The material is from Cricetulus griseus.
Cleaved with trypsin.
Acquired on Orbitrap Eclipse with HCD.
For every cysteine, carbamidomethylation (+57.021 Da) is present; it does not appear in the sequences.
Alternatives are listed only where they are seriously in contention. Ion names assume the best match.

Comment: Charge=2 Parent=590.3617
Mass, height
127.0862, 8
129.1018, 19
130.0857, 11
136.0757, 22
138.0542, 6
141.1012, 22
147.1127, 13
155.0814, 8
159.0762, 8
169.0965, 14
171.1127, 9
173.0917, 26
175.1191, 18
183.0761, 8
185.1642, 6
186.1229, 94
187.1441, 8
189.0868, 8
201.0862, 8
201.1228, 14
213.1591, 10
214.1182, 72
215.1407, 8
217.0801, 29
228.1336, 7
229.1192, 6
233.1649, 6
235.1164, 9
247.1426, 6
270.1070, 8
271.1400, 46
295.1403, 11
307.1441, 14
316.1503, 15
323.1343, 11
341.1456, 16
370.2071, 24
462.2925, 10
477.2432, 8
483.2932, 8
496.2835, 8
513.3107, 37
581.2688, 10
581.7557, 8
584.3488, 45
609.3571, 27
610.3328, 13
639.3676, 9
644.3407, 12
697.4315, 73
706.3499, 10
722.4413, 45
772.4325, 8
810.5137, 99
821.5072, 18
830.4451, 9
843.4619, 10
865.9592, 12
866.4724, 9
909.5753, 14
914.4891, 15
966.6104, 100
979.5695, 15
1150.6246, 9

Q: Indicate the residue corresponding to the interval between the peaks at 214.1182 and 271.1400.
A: Here the gap is 57.0218, a match for glycine (G) with its residue mass of 57.0215.

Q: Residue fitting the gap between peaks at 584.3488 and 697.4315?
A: The gap is 113.0827, which matches leucine or isoleucine (L/I), residue mass 113.0841.

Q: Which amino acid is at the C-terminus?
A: It is arginine (R).

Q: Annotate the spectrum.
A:
m/z 175.1191: y1 +R
m/z 513.3107: y4 +PLQ
m/z 584.3488: y5 +A
m/z 697.4315: y6 +L
m/z 810.5137: y7 +I
m/z 909.5753: y8 +V
m/z 966.6104: y9 +G
m/z 214.1182: b2 +NV
m/z 271.1400: b3 +G
m/z 370.2071: b4 +V
m/z 483.2932: b5 +I
m/z 496.2835: y4-NH3
m/z 186.1229: a2
m/z 141.1012: internal-AP-CO
m/z 169.0965: internal-AP
m/z 185.1642: internal-VI-CO
m/z 213.1591: internal-VI

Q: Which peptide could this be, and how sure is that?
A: {"NVGVILAPLQR": "secure"}
Looks chimeric with: EASAVLFTITK/2 at m/z 590.33, with y1 147.1127, b2 201.0862, y4 462.2925, y5 609.3571, y6 722.4413, y7 821.5072